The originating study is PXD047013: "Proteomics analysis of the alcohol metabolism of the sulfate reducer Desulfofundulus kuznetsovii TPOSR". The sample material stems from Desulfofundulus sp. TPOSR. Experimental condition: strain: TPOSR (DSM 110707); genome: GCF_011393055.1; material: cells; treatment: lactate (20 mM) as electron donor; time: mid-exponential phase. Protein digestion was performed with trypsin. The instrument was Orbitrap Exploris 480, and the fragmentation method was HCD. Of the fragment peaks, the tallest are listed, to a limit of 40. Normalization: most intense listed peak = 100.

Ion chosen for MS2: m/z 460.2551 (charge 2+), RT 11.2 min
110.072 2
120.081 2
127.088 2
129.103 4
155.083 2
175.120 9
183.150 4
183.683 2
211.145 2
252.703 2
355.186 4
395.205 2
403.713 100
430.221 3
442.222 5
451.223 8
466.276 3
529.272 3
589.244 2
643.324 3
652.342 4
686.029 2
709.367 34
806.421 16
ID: LPGGEYKR, probability 99%
PTMs: none
Chemical formula: C41H66N12O12
Intensity explained: 82%
Backbone bonds with an ion: 5 of 7
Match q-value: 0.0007
From protein: Bifunctional ligase/repressor BirA (birA, A0A1M6JX15)
Position in protein: 306-313
Precursor neutral mass: 918.496 Da
Assignments:
110.072 2 unassigned
120.081 2 unassigned
127.088 2 internal-PG-28
129.103 4 unassigned
155.083 2 internal-PG
175.120 9 y1
183.150 4 a2
183.683 2 unassigned
211.145 2 b2
252.703 2 unassigned
355.186 4 y6(2+)
395.205 2 y7-17(2+)
403.713 100 y7(2+)
430.221 3 unassigned
442.222 5 unassigned
451.223 8 unassigned
466.276 3 y3
529.272 3 unassigned
589.244 2 unassigned
643.324 3 unassigned
652.342 4 y5
686.029 2 unassigned
709.367 34 y6
806.421 16 y7